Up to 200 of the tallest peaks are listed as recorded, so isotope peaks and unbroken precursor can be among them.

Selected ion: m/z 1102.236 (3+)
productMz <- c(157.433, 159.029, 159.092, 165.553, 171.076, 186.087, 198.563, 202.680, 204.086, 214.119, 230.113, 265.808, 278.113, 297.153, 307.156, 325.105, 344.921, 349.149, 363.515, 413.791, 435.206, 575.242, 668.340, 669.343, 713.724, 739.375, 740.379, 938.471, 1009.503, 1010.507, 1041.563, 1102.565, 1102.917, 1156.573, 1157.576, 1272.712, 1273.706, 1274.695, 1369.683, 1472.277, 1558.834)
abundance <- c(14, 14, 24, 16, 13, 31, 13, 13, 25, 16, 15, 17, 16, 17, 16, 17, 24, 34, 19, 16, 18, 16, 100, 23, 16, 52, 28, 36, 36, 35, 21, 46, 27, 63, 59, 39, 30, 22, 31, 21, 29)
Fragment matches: 668.34 = y6 | 1156.57 = y11 | 1157.58 = y11 isotope | 739.38 = y7 | 1272.71 = b13 | 1009.50 = y10 | 938.47 = y9 | 1010.51 = y10 isotope | 349.15 = b3 | 1369.68 = y13 | 186.09 = b2 | 1273.71 = b13 isotope | 740.38 = y7 isotope | 159.09 = imm W | 669.34 = y6 isotope | 297.15 = int. QAP | 214.12 = int. VN | 278.11 = int. NY | 230.11 = int. AGT
Match: ANYIVGGLRAGTVWVNTYNVFAAQAPFGGYK
Est. probability: 90%
Modifications: none
Calculated mass: 3303.6829 Da
Share of listed intensity explained: 61%
Cleavages seen: 9 of 30
Protein: aldehyde dehydrogenase (NAD(+)) (Aldh, A9J7N9)
Protein positions: 459-489
Measured neutral mass: 3303.686 Da
Stretches of unproven order: A1-N2, I4-V13, W14-Y18, N19-V20, A23-Q24, P26-K31

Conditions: Sample species: Drosophila melanogaster. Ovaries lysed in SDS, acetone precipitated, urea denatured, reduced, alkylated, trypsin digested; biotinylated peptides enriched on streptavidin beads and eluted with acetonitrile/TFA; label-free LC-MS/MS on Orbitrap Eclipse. Sample conditions: material: ovary; extract: streptavidin-enriched biotinylated peptides. Digestion protease: trypsin. The measurements used Orbitrap Eclipse as the mass spectrometer and HCD for fragmentation.